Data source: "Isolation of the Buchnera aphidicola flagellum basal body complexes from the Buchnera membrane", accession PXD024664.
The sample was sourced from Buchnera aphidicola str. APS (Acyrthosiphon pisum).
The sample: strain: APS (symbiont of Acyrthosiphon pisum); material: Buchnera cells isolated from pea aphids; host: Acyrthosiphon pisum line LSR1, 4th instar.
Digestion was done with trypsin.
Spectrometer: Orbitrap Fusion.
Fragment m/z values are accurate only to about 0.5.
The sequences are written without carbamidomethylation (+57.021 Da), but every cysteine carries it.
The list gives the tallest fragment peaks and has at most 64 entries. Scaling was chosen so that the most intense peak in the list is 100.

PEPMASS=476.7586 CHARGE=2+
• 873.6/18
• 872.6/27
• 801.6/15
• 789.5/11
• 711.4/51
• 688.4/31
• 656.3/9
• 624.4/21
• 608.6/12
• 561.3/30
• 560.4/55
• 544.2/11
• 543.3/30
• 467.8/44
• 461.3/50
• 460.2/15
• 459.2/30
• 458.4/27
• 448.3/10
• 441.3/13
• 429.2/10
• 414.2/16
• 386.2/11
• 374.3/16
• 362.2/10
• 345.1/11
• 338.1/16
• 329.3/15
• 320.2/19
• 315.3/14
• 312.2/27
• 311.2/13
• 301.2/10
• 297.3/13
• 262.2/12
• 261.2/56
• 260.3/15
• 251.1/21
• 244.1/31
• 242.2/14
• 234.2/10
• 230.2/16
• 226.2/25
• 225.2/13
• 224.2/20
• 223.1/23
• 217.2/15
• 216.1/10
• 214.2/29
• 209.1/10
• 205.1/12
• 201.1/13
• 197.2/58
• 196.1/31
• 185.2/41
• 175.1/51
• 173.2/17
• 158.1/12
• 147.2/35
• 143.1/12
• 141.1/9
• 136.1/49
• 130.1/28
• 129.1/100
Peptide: QLSYSINK
Posterior probability: 0.99
Other candidates: none in contention
Modified residues: none
Molecular formula: C42H69N11O14
Calculated monoisotopic mass: 951.5025 Da
Precursor mass error: +0.1 ppm
Explained intensity: 37%
Cleavages seen: 6 of 7
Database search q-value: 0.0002
Observed mass: 951.503 Da
Order not fixed by the main ion series: Q1-L2
Identified fragments:
mz,ion
129.1,y1-H2O
136.1,imm(Y)
147.2,y1
214.2,a2
242.2,b2
244.1,y2-NH3
261.2,y2
301.2,a3
311.2,b3-H2O
312.2,b3-NH3
329.3,b3
374.3,y3
461.3,y4
467.8,precursor-H2O(2+)
624.4,y5
711.4,y6